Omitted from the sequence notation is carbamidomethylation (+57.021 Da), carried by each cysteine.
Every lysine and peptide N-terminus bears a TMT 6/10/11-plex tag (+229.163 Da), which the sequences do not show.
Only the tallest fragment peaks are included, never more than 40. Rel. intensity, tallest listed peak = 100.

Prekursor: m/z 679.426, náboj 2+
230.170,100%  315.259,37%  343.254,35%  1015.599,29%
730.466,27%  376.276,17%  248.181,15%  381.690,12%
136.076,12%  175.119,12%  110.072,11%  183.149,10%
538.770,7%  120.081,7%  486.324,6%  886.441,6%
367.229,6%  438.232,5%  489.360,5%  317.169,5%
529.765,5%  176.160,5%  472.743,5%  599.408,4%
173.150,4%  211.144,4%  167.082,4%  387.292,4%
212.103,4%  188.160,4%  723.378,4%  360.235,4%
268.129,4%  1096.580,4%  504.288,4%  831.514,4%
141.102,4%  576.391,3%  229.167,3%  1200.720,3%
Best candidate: IPSTPGSLK
Posterior probability: 99%
PTMs: only the fixed ones
Calculated monoisotopic mass: 1356.8382 Da
Bonds covered: 6 of 8
Residues the ladder does not order: P2-S3, P5-G6
Annotated peaks:
230.170,100% [intact tag]  315.259,37% [a1]  343.254,35% [b1]  1015.599,29% [y8]
730.466,27% [y5]  376.276,17% [y1]  248.181,15% [none]  381.690,12% [none]
136.076,12% [none]  175.119,12% [none]  110.072,11% [none]  183.149,10% [none]
538.770,7% [none]  120.081,7% [none]  486.324,6% [none]  886.441,6% [none]
367.229,6% [none]  438.232,5% [none]  489.360,5% [y2]  317.169,5% [none]
529.765,5% [none]  176.160,5% [none]  472.743,5% [none]  599.408,4% [none]
173.150,4% [none]  211.144,4% [none]  167.082,4% [none]  387.292,4% [none]
212.103,4% [none]  188.160,4% [none]  723.378,4% [none]  360.235,4% [none]
268.129,4% [none]  1096.580,4% [none]  504.288,4% [none]  831.514,4% [y6]
141.102,4% [none]  576.391,3% [y3]  229.167,3% [none]  1200.720,3% [none]

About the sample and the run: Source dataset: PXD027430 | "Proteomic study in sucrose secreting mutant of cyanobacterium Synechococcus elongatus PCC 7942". Derived from Synechococcus elongatus PCC 7942 = FACHB-805. Sample conditions: strain: PCC 7942. Digestion protease: trypsin. These spectra were measured on Q Exactive HF.